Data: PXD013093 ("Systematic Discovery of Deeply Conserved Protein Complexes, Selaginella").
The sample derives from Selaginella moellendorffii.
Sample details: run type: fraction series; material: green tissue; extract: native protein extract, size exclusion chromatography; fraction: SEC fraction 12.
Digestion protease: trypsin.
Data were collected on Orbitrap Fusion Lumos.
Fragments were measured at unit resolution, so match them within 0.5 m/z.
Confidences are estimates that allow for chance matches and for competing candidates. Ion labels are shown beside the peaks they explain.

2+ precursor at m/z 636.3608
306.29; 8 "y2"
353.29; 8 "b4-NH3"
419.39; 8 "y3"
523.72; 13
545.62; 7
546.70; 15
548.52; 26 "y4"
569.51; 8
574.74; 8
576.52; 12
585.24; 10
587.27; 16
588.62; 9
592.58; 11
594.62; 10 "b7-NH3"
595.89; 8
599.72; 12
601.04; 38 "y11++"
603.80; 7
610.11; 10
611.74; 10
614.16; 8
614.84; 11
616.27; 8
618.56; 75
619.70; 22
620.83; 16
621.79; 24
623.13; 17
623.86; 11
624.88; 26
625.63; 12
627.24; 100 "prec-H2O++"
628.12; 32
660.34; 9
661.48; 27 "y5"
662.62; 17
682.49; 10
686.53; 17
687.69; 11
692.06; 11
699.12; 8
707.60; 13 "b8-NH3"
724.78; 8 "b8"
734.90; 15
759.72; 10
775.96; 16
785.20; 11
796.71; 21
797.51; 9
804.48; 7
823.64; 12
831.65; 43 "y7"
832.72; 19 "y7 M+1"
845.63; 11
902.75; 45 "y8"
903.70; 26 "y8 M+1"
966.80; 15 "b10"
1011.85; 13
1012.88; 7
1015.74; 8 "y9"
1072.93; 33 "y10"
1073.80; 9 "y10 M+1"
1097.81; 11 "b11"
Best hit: AQGLAGLLELMR - 99%
Formula: C55H98N16O16S
Monoisotopic mass: 1270.7067 Da
Mass error: +0.2 ppm
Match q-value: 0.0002
Residues whose order the peaks leave open: G6-L7